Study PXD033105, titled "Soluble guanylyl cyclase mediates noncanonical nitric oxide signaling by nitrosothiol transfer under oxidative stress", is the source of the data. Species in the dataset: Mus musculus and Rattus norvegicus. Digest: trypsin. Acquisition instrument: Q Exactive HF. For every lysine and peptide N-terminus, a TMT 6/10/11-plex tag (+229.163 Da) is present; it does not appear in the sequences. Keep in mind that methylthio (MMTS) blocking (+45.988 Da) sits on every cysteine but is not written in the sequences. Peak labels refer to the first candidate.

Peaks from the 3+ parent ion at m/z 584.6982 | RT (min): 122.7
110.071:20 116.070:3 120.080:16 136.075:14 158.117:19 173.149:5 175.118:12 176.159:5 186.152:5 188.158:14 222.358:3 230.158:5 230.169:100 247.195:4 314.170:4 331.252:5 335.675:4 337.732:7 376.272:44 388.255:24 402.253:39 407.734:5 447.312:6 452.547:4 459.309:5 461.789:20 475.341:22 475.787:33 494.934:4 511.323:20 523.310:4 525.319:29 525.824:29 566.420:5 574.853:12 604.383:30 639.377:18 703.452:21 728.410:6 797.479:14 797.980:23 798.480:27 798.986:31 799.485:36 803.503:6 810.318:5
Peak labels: 376.27 = y1 +K, 475.34 = y2 +V, 604.38 = y3 +E, 703.45 = y4 +V, 337.73 = b2(2+) +KS, 803.50 = b3 +E, 402.25 = b3(2+), 475.79 = b4(2+) +F, 525.32 = b5(2+) +V, 574.85 = b6(2+) +V, 639.38 = b7(2+) +E, 120.08 = imm. F, 230.17 = intact tag, 525.82 = b5(2+) iso1
Peptide call: KSEFVVEVK (very high, 99%)
PTMs: only the fixed ones
Molecular formula: C73[13C]12H141N14[15N]3O21
Calculated monoisotopic mass: 1751.0802 Da
Intensity explained: 53%
Backbone bonds with an ion: 7 of 8
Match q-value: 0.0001
Measured neutral mass: 1751.073 Da
Residues the ladder does not order: K1-S2